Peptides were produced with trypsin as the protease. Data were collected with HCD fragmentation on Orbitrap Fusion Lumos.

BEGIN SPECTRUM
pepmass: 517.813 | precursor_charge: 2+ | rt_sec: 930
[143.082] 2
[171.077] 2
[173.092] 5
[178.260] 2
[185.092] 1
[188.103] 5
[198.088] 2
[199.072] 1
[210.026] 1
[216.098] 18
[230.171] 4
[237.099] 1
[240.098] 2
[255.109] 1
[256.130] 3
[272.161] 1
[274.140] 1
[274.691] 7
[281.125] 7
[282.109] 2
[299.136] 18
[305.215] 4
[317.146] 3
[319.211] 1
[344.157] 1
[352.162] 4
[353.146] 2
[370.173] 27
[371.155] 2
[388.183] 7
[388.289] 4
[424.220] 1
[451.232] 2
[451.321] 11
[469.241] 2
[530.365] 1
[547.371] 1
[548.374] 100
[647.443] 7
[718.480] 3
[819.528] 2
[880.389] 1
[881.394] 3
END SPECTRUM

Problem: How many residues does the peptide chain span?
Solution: Residues: 7.

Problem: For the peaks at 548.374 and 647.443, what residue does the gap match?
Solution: The step is 99.069; valine (V) has residue mass 99.068 and matches it.

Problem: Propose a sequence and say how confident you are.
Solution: ATQSVPK[TMTpro]
Match confidence: high, 95%
Other possibilities: -

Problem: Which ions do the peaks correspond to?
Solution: 451.321 -> y1 +K[TMTpro] | 548.374 -> y2 +P | 647.443 -> y3 +V | 173.092 -> b2 +AT | 388.183 -> b4 +QS | 530.365 -> y2-H2O | 370.173 -> b4-H2O | 371.155 -> b4-NH3 | 469.241 -> b5-H2O | 188.103 -> int. QS-CO | 198.088 -> int. QS-H2O | 216.098 -> int. QS | 299.136 -> int. TQS-H2O | 317.146 -> int. TQS | 305.215 -> tag ion

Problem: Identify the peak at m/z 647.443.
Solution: That's y3 at m/z 647.443, in other words the last 3 residues (VPK), charge 1+.